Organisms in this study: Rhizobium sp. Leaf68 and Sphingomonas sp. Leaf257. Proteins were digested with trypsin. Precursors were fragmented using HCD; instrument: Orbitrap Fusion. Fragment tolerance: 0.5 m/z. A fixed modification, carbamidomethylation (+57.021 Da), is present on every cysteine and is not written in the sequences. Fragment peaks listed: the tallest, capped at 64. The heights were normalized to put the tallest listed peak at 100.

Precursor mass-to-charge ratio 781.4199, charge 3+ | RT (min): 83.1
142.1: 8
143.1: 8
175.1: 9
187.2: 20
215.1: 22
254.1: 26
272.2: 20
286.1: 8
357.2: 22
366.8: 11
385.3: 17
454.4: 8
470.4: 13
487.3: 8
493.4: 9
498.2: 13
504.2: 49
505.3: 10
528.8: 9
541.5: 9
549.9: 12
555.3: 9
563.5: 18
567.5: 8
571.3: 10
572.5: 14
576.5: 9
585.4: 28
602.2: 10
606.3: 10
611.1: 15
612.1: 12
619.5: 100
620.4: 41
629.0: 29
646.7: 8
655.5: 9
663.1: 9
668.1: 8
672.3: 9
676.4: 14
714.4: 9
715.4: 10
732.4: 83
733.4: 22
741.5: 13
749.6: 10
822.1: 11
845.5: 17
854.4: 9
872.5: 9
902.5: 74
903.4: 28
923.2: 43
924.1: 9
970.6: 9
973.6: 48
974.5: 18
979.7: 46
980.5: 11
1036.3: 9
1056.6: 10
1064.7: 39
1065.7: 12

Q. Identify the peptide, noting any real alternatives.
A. LTGLLSDRNQASIAGILDNTNR [99%]

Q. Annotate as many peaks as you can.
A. y1 at 175.1, a2 at 187.2, b2 at 215.1, b3 at 272.2, y6++ at 366.8, b4 at 385.3, a5 at 470.4, y4-NH3 or y9++ at 487.3, y4 at 504.2, y4 isotope at 505.3, b10++ at 549.9, b6-H2O at 567.5, b11-H2O++ at 576.5, b6 at 585.4, y5 at 619.5, y5 isotope at 620.4, b12++ at 629.0, b13-H2O++ at 676.4, y6-H2O at 714.4, y6-NH3 at 715.4, y6 at 732.4, y6 isotope at 733.4, b15++ at 749.6, y15++ at 822.1, y7 at 845.5, y8 at 902.5, y8 isotope at 903.4, y17++ at 923.2, b9 or y18-H2O++ at 970.6, y9 at 973.6, y9 isotope at 974.5, y18++ at 979.7, y19++ at 1036.3, y20++ at 1064.7

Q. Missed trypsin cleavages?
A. Yes, 1: after R8.